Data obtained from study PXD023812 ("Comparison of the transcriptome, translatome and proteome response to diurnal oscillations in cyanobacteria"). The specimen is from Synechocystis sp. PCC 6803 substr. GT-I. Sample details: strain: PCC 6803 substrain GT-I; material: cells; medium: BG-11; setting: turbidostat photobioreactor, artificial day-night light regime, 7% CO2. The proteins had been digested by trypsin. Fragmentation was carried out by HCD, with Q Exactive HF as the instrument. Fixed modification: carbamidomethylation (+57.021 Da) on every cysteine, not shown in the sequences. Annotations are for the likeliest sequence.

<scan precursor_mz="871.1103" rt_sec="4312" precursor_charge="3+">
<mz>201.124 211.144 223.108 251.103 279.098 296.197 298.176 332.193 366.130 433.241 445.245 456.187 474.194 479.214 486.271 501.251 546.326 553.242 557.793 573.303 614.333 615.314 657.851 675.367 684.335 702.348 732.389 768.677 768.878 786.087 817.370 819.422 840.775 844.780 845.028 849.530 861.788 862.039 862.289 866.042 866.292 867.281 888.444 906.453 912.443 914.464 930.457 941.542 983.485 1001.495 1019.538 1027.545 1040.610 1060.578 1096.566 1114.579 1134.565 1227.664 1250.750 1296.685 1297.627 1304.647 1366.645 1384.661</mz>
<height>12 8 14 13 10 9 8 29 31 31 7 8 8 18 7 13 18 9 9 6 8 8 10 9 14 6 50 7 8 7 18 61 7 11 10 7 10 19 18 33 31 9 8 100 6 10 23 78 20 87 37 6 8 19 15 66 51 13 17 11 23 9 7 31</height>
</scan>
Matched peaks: y9 906.453, b9 1001.495, b10 1114.579, y8 819.422, y11 1134.565, y7 732.389, y10 1019.538, y13 1384.661, internal SYD 366.130, y4 433.241, y3 332.193, b8 930.457, y12 1297.627, b9-H2O 983.485, internal LSYD 479.214, y5 546.326, b7 817.370, b10-H2O 1096.566, b6-H2O 684.335, internal SY-CO 223.108, internal SY 251.103, b11 1227.664, internal LS 201.124, b12-H2O 1296.685, internal YD 279.098, y6 675.367, internal PLFQE 615.314, y9-H2O 888.444, b3 298.176, internal PL 211.144, b4 445.245, internal PLFQ 486.271, y13-H2O 1366.645, b5 573.303, b6 702.348, b8-H2O 912.443
Best match: SPLFQEDLALLSYDLSSGELTGQK (prob. 99%)
Mods: none | Theoretical neutral mass: 2610.3065 Da | Matched intensity: 69% | Protein match: Glutamine-dependent NAD(+) synthetase (nadE, P74292) | Precursor neutral mass: 2610.309 Da